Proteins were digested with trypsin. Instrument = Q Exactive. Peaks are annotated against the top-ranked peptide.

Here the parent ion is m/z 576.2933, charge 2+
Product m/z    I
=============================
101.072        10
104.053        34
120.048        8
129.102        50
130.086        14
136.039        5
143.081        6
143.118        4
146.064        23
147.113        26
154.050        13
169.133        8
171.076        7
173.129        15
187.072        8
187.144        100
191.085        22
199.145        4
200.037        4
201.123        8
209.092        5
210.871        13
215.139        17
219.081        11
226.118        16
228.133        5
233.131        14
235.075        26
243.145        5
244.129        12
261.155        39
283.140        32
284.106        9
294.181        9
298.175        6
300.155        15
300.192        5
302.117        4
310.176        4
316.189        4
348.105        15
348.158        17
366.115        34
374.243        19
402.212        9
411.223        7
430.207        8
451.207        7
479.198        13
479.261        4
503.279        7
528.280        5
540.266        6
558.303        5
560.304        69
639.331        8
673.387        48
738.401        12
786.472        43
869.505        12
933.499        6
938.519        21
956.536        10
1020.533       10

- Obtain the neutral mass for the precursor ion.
  1150.572 Da. Working: subtract the proton mass 1.00728 from the m/z, then multiply by 2.

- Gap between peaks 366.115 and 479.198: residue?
  That is a gap of 113.083, so it matches leucine or isoleucine (L/I) (residue mass 113.084).

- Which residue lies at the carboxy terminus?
  It is lysine (K).

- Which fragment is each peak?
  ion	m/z
y(1) +K	147.113
y(2) +N	261.155
y(3) +L	374.243
y(4) +E	503.279
y(5) +G	560.304
y(6) +I	673.387
y(7) +L	786.472
y(8) +M(+15.99)	933.499
y(9) +S	1020.533
b(2) +MS	219.081
b(3) +M(+15.99)	366.115
b(4) +L	479.198
y(1)-H2O	129.102
y(1)-NH3	130.086
y(2)-H2O	243.145
y(2)-NH3	244.129
y(8)-CH4SO	869.505
y(9)-CH4SO	956.536
b(3)-CH4SO	302.117
b(3)-H2O	348.105
a(2)	191.085
a(4)	451.207
GE internal	187.072
LN internal	228.133
SM(+15.99) internal	235.075
IGE internal	300.155
SM(+15.99)L internal	348.158
immonium M	104.053

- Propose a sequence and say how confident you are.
  - MSM(+15.99)LIGELNK, 90%
- M(+15.99)SMLIGELNK, 10%
The fragments leave the site open.

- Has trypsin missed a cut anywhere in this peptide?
  No.

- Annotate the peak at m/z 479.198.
  mz=479.198; ion=b(4); description=the first 4 residues (MSML), charge 1+